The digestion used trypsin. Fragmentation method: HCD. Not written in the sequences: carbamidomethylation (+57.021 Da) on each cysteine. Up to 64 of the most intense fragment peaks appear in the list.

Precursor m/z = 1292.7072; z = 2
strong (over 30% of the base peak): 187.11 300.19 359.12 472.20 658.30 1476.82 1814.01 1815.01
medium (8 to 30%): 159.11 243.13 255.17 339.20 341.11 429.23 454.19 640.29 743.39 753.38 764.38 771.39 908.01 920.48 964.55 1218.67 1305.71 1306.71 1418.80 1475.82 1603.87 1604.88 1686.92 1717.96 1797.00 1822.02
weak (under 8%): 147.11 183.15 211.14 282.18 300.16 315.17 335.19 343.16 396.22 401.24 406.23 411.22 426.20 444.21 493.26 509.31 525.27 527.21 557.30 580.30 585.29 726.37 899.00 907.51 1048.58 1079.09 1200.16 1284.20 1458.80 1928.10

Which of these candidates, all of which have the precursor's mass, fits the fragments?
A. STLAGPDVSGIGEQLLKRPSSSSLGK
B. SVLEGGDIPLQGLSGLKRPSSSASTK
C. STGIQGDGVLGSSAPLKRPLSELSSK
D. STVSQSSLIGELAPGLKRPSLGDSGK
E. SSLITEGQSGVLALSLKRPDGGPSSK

(B)
Count the b and y ions that match: 1 for A, 20 for B, 2 for C, 1 for D and 2 for E.

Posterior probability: 99%
Ions assigned: 147.11 [y1]; 159.11 [a2]; 183.15 [int(IP-CO)]; 187.11 [b2]; 211.14 [int(IP)]; 243.13 [int(LE)]; 282.18 [b3-H2O]; 300.16 [int(LEG)]; 300.19 [b3]; 315.17 [int(GLSG)]; 335.19 [y3]; 339.20 [int(PLQ)]; 343.16 [int(GGDI)]; 359.12 [int(EGGD)]; 396.22 [int(PLQG)]; 401.24 [a4]; 406.23 [y4]; 411.22 [b4-H2O]; 429.23 [b4]; 493.26 [y5]; 509.31 [int(PLQGL)]; 525.27 [b6-H2O]; 580.30 [y6]; 640.29 [b7-H2O]; 658.30 [b7]; 743.39 [a8]; 753.38 [b8-H2O]; 764.38 [y8]; 771.39 [b8]; 899.00 [y18-NH3²⁺]; 907.51 [y18²⁺]; 920.48 [y9]; 1048.58 [y10]; 1218.67 [y12]; 1305.71 [y13]; 1306.71 [y13 13C]; 1418.80 [y14]; 1458.80 [y15-NH3]; 1475.82 [y15]; 1476.82 [y15 13C]; 1603.87 [y16]; 1604.88 [y16 13C]; 1814.01 [y18]